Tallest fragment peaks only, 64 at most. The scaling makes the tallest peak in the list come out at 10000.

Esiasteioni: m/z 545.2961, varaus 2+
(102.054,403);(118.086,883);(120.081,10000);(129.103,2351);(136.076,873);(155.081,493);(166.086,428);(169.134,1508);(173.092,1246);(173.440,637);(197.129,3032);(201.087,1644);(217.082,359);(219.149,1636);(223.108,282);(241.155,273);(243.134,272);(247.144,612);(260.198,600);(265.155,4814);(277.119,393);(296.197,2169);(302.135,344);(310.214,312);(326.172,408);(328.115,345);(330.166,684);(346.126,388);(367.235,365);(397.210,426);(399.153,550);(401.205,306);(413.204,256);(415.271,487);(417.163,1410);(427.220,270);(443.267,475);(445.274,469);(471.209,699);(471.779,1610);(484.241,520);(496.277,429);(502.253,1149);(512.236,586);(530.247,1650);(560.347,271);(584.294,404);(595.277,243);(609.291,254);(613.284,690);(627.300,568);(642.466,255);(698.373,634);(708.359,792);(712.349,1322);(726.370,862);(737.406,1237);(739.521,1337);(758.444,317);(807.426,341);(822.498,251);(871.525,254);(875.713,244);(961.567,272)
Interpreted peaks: y1 118.086 | Imm-F 120.081 | int. PV-CO 169.134 | a2 173.092 | int. PV 197.129 | b2 201.087 | int. TD 217.082 | y2-H2O 247.144 | y2 265.155 | int. PVV 296.197 | b3 302.135 | int. LPV 310.214 | int. DLP 326.172 | int. ETD-H2O 328.115 | int. TDL 330.166 | int. ETD 346.126 | b4-H2O 399.153 | b4 417.163 | int. TDLP 427.220 | int. PVVF 443.267 | a5 502.253 | b5-H2O 512.236 | b5 530.247 | y5 560.347 | b6-H2O 609.291 | b6 627.300 | a7 698.373 | b7-H2O 708.359 | b7 726.370 | b8-H2O 807.426
Interpretation: AETDLPVVFV (confident)
PTMs: none
Precursor mass error: +2.1 ppm
Share of listed intensity explained: 65%
Source protein: Thioredoxin reductase 1, cytoplasmic (TXNRD1, Q16881)
Protein's organism: Homo sapiens
Order taken from the database: A1-E2

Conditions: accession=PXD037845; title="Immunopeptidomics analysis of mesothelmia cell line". Species: Homo sapiens. The experiment did not involve protease digestion of the sample. The mass spectrometer was Orbitrap Fusion.